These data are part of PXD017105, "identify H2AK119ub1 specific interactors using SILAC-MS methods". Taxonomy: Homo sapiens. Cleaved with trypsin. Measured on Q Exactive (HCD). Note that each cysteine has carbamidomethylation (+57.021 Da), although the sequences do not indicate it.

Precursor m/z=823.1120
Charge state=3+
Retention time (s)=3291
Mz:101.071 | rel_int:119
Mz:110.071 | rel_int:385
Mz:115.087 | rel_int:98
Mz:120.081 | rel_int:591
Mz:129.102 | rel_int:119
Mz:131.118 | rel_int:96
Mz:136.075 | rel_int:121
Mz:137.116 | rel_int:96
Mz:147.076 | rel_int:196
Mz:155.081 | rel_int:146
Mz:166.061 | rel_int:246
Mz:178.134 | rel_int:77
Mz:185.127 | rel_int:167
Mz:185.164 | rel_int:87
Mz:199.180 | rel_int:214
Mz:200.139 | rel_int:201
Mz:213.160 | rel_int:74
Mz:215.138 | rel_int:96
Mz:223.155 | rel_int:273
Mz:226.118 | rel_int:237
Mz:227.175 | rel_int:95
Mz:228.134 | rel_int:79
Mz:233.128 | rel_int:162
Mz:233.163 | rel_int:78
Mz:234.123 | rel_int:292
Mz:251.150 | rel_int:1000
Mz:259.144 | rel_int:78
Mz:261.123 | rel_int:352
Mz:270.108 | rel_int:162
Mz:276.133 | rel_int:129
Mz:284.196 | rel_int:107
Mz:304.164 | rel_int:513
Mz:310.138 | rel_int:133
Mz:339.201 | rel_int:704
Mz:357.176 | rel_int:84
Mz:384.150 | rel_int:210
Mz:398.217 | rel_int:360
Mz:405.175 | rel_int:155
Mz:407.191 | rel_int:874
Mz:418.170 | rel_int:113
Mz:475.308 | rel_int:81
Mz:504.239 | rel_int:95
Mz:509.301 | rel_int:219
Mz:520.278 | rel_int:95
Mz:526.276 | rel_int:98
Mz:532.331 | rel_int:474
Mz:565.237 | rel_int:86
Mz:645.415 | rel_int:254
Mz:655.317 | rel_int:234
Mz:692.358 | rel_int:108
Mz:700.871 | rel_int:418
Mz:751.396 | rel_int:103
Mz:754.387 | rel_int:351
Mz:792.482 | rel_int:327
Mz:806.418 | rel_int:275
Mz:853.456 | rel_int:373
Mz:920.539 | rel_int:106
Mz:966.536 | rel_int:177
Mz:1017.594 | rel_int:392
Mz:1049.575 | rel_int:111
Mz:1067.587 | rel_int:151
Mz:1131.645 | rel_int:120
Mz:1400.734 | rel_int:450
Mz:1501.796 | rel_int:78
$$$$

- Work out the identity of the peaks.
  y(1) +R[Label:13C(6)15N(4)] 185.127 | y(3) +PG 339.201 | y(4) +K[Label:13C(6)15N(2)] 475.308 | y(5) +G 532.331 | y(6) +L 645.415 | y(7) +F 792.482 | y(8) +Q 920.539 | y(9) +P 1017.594 | y(9)^2 509.301 | y(10) +N 1131.645 | y(13) +PGD 1400.734 | y(13)^2 700.871 | y(14) +T 1501.796 | y(14)^2 751.396 | b(2) +LH 251.150 | b(3) +F 398.217 | b(4) +Q 526.276 | b(5) +E 655.317 | b(6) +V 754.387 | b(7) +V 853.456 | b(8) +L 966.536 | b(9) +T 1067.587 | y(13)-NH3^2 692.358 | b(9)-H2O 1049.575 | a(2) 223.155 | int PG 155.081 | int VL-CO 185.164 | int VL 213.160 | int LT 215.138 | int PQ 226.118 | int PGD 270.108 | int FQ 276.133 | int QEV 357.176 | int PGDN 384.150 | int FQE 405.175 | imm. Q 101.071 | imm. H 110.071 | imm. F 120.081

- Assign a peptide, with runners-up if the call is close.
  LHFQEVVLTPGDNPQFLGK[Label:13C(6)15N(2)]PGR[Label:13C(6)15N(4)] 99%